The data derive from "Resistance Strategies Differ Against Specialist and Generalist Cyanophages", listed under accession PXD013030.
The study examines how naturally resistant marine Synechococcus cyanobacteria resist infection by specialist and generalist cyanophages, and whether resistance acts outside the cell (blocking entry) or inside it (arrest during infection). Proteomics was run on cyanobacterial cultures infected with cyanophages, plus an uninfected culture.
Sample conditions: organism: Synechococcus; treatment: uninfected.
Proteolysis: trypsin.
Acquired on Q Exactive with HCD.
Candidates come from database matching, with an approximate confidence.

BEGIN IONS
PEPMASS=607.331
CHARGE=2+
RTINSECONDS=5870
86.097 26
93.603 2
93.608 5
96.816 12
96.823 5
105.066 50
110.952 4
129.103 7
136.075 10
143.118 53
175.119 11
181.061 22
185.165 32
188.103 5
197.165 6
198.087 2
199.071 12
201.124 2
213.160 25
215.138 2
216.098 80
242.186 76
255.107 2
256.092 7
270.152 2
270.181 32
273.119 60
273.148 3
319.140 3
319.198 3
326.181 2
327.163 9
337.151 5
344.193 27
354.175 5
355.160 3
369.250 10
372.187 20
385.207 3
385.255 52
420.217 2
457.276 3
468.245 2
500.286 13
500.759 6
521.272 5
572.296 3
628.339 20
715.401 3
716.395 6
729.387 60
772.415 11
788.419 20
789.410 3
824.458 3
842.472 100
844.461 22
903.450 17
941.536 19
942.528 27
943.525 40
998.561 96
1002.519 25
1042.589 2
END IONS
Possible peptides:
1) SQGVLTQDPIR	high
Intensity explained: 59% | Backbone bonds with an ion: 8 of 10 | Neutral mass: 1212.647 Da | Residues the ladder does not order: S1-Q2, P9-I10
Identified fragments:
mz,ion
175.119,y1 +R
385.255,y3 +PI
500.286,y4 +D
628.339,y5 +Q
729.387,y6 +T
842.472,y7 +L
941.536,y8 +V
998.561,y9 +G
216.098,b2 +SQ
273.119,b3 +G
372.187,b4 +V
824.458,y7-H2O
198.087,b2-H2O
199.071,b2-NH3
255.107,b3-H2O
256.092,b3-NH3
354.175,b4-H2O
355.160,b4-NH3
468.245,b5-NH3
188.103,a2
344.193,a4
185.165,int(VL-CO)
213.160,int(VL)
215.138,int(LT)
270.181,int(GVL)
86.097,immonium L/I